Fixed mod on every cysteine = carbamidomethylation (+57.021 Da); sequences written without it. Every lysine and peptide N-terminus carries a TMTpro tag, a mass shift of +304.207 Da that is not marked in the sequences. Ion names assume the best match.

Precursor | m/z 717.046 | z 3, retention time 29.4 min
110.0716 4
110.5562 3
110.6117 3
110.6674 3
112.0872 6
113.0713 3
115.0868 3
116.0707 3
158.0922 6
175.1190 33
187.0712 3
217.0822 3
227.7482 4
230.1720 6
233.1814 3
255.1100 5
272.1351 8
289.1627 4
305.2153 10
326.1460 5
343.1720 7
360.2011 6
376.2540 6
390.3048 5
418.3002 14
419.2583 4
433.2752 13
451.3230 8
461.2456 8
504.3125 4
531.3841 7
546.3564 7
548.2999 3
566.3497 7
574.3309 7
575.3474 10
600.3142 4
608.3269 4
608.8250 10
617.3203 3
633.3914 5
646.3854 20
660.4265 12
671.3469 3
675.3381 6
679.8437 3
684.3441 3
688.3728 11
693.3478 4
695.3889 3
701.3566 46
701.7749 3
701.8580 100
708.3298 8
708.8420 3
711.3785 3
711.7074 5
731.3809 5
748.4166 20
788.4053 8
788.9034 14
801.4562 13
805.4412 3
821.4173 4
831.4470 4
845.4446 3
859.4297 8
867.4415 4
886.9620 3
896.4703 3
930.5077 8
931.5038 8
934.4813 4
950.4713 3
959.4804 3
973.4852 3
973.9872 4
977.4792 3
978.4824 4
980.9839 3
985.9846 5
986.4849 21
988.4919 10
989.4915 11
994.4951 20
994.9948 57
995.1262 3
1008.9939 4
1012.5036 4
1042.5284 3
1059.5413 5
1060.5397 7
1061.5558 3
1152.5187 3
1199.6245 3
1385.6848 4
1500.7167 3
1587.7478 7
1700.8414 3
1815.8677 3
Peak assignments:
175.12 y1
289.16 y2
360.20 y3
461.25 y4
574.33 y5
688.37 y6
801.46 y7
930.51 y8
1059.54 y9
608.33 y10(2+)
701.36 y12(2+)
433.28 b1
546.36 b2
633.39 b3
748.42 b4
805.44 b5
934.48 b6
731.38 b10(2+)
788.41 b11(2+)
158.09 y1-NH3
272.14 y2-NH3
343.17 y3-NH3
671.35 y6-NH3
1042.53 y9-NH3
886.96 b13-NH3(2+)
711.38 precursor-NH3(3+)
112.09 imm R-NH3
305.22 intact tag
711.71 precursor-NH3(3+)+i
788.90 b11(2+)+i
931.50 y8+i
1060.54 y9+i
Match: QISDGEREELNLTANR [0.99]
Mods: only the fixed ones
Elemental formula: C82[13C]7H150N26[15N]2O33
Calculated mass: 2148.1096 Da
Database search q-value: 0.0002
Measured neutral mass: 2148.116 Da

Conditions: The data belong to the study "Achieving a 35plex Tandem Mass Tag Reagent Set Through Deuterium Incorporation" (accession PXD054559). Sample from Homo sapiens. Conditions of this sample: material: cells. Cleavage enzyme: trypsin. Peptides were fragmented with HCD.